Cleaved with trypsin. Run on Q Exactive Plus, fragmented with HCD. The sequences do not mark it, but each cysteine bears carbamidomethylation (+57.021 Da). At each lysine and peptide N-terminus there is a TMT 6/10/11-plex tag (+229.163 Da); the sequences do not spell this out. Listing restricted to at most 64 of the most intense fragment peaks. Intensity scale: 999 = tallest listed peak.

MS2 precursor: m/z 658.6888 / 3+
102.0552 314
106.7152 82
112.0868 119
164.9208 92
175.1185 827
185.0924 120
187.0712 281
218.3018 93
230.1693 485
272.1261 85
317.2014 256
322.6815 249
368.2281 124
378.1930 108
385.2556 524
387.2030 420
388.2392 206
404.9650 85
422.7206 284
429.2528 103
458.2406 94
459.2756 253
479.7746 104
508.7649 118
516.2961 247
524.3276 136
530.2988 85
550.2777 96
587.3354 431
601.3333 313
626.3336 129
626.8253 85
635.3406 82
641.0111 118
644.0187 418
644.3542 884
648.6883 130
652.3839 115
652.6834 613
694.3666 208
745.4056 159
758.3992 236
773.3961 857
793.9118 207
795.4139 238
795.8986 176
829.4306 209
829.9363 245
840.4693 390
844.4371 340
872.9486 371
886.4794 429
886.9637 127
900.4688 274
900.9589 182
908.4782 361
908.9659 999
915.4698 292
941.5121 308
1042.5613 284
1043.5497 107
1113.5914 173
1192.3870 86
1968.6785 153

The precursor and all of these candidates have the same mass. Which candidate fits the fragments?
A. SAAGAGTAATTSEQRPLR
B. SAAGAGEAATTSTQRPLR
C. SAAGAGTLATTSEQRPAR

SAAGAGEAATTSTQRPLR (B). Matched b and y fragment ions: 15 for A, 21 for B and 13 for C.

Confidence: 99%
Ion assignments: 102.0552: imm(E) | 112.0868: imm(R-NH3) | 175.1185: y1 | 187.0712: int GE | 230.1693: cleaved tag | 272.1261: int EAA | 317.2014: b1 | 368.2281: y3-NH3 | 385.2556: y3 | 388.2392: b2 | 429.2528: y7^2 | 459.2756: b3 | 479.7746: y8^2 | 516.2961: b4 | 524.3276: y4-NH3 | 530.2988: y9^2 | 587.3354: b5 | 601.3333: y11^2 | 644.3542: b6 | 652.3839: y5-NH3 | 652.6834: precursor-H2O^3 | 694.3666: y13^2 | 745.4056: a7 | 758.3992: y15^2 | 773.3961: b7 | 793.9118: y16^2 | 795.4139: b15^2 | 829.4306: y17^2 | 829.9363: y17^2 iso1 | 840.4693: y7-NH3 | 844.4371: b8 | 900.4688: b17^2 | 915.4698: b9 | 941.5121: y8-NH3 | 1042.5613: y9-NH3 | 1113.5914: y10-NH3